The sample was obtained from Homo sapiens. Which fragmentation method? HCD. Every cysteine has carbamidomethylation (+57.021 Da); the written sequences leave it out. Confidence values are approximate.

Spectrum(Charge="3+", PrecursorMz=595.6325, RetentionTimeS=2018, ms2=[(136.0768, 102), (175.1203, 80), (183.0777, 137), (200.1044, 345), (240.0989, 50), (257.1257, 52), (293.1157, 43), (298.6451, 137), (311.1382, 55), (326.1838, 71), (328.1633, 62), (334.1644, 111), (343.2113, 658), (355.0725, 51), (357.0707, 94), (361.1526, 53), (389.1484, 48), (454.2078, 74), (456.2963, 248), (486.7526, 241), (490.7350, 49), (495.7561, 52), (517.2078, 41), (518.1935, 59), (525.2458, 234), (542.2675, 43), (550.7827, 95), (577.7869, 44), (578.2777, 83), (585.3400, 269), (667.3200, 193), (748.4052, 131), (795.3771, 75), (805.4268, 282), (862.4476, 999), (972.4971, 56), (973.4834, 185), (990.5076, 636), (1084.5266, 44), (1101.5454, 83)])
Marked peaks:
m/z 175.1203: y1 +R
m/z 343.2113: y3 +PA
m/z 456.2963: y4 +I
m/z 585.3400: y5 +E
m/z 748.4052: y6 +Y
m/z 805.4268: y7 +G
m/z 862.4476: y8 +G
m/z 990.5076: y9 +Q
m/z 495.7561: y9++
m/z 454.2078: b5
m/z 525.2458: b6 +A
m/z 298.6451: b7++ +A
m/z 667.3200: b8 +A
m/z 334.1644: b8++
m/z 795.3771: b9 +Q
m/z 490.7350: b11++ +QG
m/z 326.1838: y3-NH3
m/z 972.4971: y9-H2O
m/z 973.4834: y9-NH3
m/z 486.7526: y9-H2O++
m/z 1101.5454: y10-NH3
m/z 550.7827: y10-H2O++
m/z 578.2777: b7-H2O
m/z 200.1044: int AQ
m/z 257.1257: int QQ
m/z 293.1157: int YE
m/z 328.1633: int AQQ
m/z 136.0768: imm. Y
Assignment: HSSAAAAAQQGGYEIPAR (0.99)
Modifications: none
Precursor mass error: +8.7 ppm
Share of listed intensity explained: 89%
Protein match: Kinesin light chain 1 (KLC1, Q07866)
Observed mass: 1783.876 Da
Order taken from the database: H1-A5, P16-A17